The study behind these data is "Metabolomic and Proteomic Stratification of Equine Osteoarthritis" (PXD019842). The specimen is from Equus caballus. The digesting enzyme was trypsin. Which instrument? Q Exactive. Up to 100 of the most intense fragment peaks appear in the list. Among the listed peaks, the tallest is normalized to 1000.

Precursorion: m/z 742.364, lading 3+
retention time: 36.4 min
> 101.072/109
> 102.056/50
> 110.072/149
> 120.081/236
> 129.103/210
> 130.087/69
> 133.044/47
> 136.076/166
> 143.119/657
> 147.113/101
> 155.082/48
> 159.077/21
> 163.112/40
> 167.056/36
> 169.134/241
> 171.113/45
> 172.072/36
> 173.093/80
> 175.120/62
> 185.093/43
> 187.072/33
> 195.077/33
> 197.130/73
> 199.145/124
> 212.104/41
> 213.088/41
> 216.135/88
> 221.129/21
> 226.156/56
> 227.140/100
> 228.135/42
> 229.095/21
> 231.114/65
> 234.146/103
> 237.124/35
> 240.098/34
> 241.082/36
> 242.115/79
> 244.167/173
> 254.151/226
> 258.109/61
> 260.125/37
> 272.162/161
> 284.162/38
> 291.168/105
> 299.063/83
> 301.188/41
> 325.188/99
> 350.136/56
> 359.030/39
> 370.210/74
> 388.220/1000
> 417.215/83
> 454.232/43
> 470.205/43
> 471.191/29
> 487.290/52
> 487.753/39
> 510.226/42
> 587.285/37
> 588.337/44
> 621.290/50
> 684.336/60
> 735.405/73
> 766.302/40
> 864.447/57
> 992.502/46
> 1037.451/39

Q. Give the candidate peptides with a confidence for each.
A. (+57.02)-ITYGETGGNSPVQEFTVPGSK - 90%

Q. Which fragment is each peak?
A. immonium Q 101.07, immonium E 102.06, immonium F 120.08, y1-H2O+ 129.10, y1-NH3+ 130.09, immonium Y 136.08, a1+ 143.12, y1+ 147.11, int. PG 155.08, int. TG 159.08, int. PV-CO 169.13, b1+ 171.11, int. GN 172.07, int. SP 185.09, int. GE 187.07, int. PV 197.13, y2-H2O+ 216.14, int. VQ 228.14, int. GGN 229.10, y2+ 234.15, int. QE-H2O 240.10, int. PGS 242.12, a2+ 244.17, b2-H2O+ 254.15, int. QE 258.11, b2+ 272.16, int. SPV 284.16, y3+ 291.17, int. PVQ 325.19, int. YGE 350.14, y4-H2O+ 370.21, y4+ 388.22, b3-H2O+ 417.22, int. PVQE 454.23, y5+ 487.29, y9-H2O++ 487.75, y6+ 588.34, b5+ 621.29, y7+ 735.41, y8+ 864.45, y9+ 992.50, b10+ 1037.45

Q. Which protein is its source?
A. Fibronectin (FN1, Q28377), residues 1571 to 1591.